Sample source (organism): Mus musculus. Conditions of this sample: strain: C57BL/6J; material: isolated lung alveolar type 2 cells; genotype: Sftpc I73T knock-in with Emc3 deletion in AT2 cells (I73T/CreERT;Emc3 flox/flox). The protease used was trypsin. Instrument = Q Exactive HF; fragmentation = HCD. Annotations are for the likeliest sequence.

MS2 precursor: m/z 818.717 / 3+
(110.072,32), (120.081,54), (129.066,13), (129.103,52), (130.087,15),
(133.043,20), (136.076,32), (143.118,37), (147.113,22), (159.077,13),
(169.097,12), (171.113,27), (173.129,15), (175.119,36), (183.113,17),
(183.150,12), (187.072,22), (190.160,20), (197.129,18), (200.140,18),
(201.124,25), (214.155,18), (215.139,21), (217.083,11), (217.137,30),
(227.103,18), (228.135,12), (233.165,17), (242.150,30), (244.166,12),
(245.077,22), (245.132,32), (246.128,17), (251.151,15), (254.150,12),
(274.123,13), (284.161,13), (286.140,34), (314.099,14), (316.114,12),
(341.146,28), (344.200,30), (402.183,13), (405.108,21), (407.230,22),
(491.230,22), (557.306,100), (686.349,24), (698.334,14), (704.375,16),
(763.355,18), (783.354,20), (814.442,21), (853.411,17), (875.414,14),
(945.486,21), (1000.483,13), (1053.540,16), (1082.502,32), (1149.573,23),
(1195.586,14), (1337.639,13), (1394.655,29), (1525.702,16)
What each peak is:
* 120.081 = imm(F)
* 133.043 = imm(C(cam))
* 143.118 = a_2
* 171.113 = b_2
* 175.119 = y_1
* 254.150 = int. PGV
* 286.140 = b_3
* 316.114 = int. ADE
* 402.183 = int. C(cam)IQ
* 405.108 = int. DEC(cam)
* 557.306 = y_5
* 686.349 = y_6
* 763.355 = y_14²⁺
* 814.442 = y_7
* 875.414 = y_16-NH3²⁺
* 945.486 = y_8
* 1149.573 = y_10
* 1337.639 = y_12
* 1394.655 = y_13
* 1525.702 = y_14
Best hit: VADEC(cam)IQIMGGMGFMKEPGVER [0.99]
Modifications: carbamidomethylation on C5
Calculated monoisotopic mass: 2453.1211 Da
Explained intensity: 38%
Backbone bonds with an ion: 11 of 21
Protein match: Very long-chain specific acyl-CoA dehydrogenase, mitochondrial (Acadvl, P50544)
Taxon: Mus musculus
Neutral mass: 2453.129 Da
Residues the ladder does not order: V1-A2, E4-I8, G11-M12, G13-F14, P18-E21